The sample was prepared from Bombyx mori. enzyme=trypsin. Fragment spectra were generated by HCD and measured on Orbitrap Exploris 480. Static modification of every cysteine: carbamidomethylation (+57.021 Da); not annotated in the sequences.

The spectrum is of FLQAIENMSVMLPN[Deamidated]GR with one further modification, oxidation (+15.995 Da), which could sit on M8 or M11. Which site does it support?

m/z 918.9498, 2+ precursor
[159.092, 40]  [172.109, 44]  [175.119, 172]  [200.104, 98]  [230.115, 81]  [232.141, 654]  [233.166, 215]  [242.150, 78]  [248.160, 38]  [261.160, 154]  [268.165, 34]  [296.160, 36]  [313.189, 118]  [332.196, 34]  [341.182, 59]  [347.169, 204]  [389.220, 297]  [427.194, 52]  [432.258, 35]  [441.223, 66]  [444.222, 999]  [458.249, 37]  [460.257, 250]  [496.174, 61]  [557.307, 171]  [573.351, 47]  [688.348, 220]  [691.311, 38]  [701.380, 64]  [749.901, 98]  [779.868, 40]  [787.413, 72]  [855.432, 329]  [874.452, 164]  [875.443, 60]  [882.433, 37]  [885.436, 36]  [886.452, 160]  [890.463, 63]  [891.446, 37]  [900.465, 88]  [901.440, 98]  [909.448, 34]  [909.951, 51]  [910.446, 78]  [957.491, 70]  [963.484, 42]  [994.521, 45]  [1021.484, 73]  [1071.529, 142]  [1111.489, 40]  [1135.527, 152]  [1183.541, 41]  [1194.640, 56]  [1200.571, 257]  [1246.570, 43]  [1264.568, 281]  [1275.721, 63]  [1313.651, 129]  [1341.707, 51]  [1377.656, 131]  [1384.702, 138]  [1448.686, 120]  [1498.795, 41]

The fragment evidence, y6+ at 688.348, y7+ at 787.413 and y8+ at 874.452, agrees with M8 but not with M11. It is on M8, making the peptide FLQAIENM[Oxidation]SVMLPN[Deamidated]GR.

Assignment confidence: 0.99
Fragment ions: 444.222 = y4+ | 232.141 = y2+ | 389.220 = b3+ | 1264.568 = y11+ | 1200.571 = y11-CH4SO+ | 460.257 = b4+ | 688.348 = y6+ | 233.166 = a2+ | 347.169 = y3+ | 175.119 = y1+ | 557.307 = y5+ | 874.452 = y8+ | 261.160 = b2+ | 1135.527 = y10+ | 1071.529 = y10-CH4SO+ | 1384.702 = y13-CH4SO+ | 1377.656 = y12+ | 1313.651 = y12-CH4SO+ | 1448.686 = y13+ | 313.189 = int. LQA | 200.104 = int. QA | 242.150 = int. LQ | 910.446 = p-NH3++ | 1021.484 = y9+ | 787.413 = y7+ | 957.491 = y9-CH4SO+ | 427.194 = y4-NH3+ | 909.951 = p-H2O++ | 172.109 = int. QA-CO | 1246.570 = y11-H2O+ | 779.868 = y14-H2O++